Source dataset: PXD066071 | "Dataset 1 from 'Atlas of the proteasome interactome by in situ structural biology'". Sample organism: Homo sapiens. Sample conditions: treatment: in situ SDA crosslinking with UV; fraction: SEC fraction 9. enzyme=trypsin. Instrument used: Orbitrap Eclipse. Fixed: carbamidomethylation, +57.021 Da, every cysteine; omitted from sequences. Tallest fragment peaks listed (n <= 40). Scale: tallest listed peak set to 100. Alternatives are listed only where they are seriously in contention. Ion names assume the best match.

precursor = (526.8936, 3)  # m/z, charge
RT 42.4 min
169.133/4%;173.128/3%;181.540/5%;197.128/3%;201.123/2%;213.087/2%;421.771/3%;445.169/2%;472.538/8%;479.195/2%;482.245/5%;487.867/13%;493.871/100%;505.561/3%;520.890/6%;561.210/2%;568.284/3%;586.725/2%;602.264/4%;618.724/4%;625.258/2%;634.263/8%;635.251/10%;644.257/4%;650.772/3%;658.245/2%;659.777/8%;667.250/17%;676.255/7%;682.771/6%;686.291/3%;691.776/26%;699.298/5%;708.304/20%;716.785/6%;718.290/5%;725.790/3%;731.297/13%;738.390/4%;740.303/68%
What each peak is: none
Match: none found